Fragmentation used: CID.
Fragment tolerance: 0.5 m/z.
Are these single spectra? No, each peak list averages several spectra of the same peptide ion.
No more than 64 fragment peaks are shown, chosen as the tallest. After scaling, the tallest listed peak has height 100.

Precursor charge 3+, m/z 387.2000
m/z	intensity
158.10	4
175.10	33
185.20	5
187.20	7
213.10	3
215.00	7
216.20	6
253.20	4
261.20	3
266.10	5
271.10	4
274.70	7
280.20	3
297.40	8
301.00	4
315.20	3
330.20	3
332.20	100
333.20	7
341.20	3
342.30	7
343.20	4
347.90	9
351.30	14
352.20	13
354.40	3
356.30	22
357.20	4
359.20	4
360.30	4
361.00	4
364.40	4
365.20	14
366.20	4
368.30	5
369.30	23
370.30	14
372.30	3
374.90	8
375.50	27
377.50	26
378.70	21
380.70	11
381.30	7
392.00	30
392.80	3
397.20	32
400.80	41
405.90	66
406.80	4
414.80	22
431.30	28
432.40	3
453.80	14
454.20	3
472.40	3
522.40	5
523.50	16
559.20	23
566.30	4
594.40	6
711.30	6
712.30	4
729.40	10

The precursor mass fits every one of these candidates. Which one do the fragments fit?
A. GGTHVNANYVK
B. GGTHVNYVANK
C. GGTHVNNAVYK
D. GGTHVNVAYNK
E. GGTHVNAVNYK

B

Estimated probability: 99%
Marked peaks:
  261.20 y2
  332.20 y3
  431.30 y4
  594.40 y5
  523.50 y9²⁺
  566.30 b6
  729.40 b7
  365.20 b7²⁺
  414.80 b8²⁺
  356.30 b7-H2O²⁺
  405.90 b8-H2O²⁺
  432.40 y4 M+1